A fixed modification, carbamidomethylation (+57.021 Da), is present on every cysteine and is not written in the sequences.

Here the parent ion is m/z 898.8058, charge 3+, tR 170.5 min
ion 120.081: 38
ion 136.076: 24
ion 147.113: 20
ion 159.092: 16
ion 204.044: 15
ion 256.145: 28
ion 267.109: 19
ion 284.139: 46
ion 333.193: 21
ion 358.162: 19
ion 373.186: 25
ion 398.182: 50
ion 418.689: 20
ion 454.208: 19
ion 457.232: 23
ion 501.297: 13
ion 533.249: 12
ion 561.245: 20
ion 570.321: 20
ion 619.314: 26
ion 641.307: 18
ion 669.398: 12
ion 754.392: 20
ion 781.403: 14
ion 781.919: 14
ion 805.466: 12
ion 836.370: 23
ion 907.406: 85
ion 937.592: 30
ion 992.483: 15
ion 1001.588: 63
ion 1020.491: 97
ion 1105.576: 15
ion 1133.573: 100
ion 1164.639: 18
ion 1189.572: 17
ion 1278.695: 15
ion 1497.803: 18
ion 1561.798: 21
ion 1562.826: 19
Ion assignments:
m/z 1133.573: b11
m/z 1020.491: b10
m/z 907.406: b9
m/z 1001.588: y8
m/z 398.182: int PWN
m/z 284.139: int PW
m/z 937.592: y8-CH4SO
m/z 256.145: int PW-CO
m/z 619.314: b6
m/z 136.076: immonium Y
m/z 836.370: b8
m/z 333.193: y2
m/z 1561.798: y12
m/z 147.113: y1
m/z 418.689: b8++
m/z 561.245: int PWNY
m/z 454.208: b9++
m/z 267.109: b2
m/z 1164.639: y9
m/z 159.092: immonium W
m/z 1105.576: a11
m/z 1278.695: y10
m/z 781.403: y12++
m/z 501.297: y8++
m/z 669.398: int PVLM(ox)LV
m/z 805.466: y6
Leading candidate: HEPVGVCGAIIPWNYPVLM(ox)LVWK (confidence 99%)
Modified residues: oxidation on M19
Molecular formula: C128H192N30O30S2
Theoretical neutral mass: 2693.3862 Da
Mass error: +3.5 ppm
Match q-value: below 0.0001

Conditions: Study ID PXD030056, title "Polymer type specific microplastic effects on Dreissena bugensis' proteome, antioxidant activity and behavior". Sample: Dreissena rostriformis bugensis. Sample details: material: digestive gland. Protease for the digest: trypsin. The measurements were made on Q Exactive HF-X.